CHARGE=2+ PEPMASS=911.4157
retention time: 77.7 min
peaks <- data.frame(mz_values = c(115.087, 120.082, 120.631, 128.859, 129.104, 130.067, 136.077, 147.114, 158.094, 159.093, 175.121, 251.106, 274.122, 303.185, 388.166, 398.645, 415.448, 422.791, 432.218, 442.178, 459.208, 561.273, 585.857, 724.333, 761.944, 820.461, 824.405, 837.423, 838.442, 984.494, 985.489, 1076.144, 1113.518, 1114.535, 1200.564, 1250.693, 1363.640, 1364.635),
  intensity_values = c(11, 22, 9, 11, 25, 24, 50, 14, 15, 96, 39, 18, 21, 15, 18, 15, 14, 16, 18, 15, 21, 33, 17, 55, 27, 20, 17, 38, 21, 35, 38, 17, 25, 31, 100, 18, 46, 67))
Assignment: WSNAYSEFLYEQER (confidence 0.99)
Mods: none
Elemental formula: C83H112N20O27
Marked peaks: 175.121 is y1, 432.218 is y3, 561.273 is y4, 724.333 is y5, 837.423 is y6, 984.494 is y7, 1113.518 is y8, 1200.564 is y9, 1363.640 is y10, 274.122 is b2, 388.166 is b3, 459.208 is b4, 158.094 is y1-NH3, 442.178 is b4-NH3, 251.106 is int. YS, 120.082 is F immonium, 136.077 is Y immonium, 159.093 is W immonium, 985.489 is y7 isotope, 1364.635 is y10 isotope

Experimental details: Digested with trypsin. The instrument in this experiment was Orbitrap Fusion; ions were fragmented by HCD.